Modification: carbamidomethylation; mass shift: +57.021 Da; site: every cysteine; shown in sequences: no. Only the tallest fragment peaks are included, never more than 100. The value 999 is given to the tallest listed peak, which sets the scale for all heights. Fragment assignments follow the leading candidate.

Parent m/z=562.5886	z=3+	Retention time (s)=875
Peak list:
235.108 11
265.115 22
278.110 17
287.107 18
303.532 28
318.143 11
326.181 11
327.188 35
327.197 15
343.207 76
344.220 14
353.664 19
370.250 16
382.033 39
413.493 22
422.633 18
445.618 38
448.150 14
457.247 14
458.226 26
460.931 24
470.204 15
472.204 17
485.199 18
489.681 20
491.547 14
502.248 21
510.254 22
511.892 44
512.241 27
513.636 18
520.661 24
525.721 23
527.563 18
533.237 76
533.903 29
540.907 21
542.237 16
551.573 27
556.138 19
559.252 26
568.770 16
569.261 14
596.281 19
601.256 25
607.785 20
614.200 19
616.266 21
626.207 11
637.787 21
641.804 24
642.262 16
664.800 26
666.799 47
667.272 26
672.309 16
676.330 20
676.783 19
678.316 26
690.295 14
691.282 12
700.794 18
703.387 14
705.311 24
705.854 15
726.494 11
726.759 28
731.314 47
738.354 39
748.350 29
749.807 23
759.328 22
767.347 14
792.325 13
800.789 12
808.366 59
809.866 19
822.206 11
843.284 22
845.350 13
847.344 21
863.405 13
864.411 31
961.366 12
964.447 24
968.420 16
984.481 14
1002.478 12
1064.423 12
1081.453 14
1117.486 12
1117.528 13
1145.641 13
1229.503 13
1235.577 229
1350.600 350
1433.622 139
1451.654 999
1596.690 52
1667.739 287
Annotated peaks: y3 (343.207), y4 (457.247), y7 (863.405), y8++ (510.254), y10 (1235.577), y11 (1350.600), y12 (1451.654), b2 (235.108), b10 (1229.503), y3-NH3 (326.181), y8-NH3 (1002.478), y9-NH3++ (559.252), y11-H2O++ (666.799), y12-H2O (1433.622), y13-H2O (1596.690), b3-H2O (318.143)
Assignment: AYTDTDRENYNPAR
Reliability: near certain, 98%
Also possible: none close
Modified residues: none | Formula: C70H104N22O27 | Error: -0.1 ppm | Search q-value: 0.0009 | Source protein: Vitamin B12 receptor (CCNA_01826, A0A0H3C7I0) | Protein positions: 298-311 | Organism: Caulobacter vibrioides | Observed mass: 1684.744 Da

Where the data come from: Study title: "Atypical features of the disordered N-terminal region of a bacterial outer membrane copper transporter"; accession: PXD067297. The biological source of the sample is Caulobacter vibrioides NA1000. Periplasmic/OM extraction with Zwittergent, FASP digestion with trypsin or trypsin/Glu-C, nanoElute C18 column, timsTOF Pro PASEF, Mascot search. The sample: strain: NA1000; medium: PYE. Digestion was done with trypsin. MS instrument: timsTOF Pro.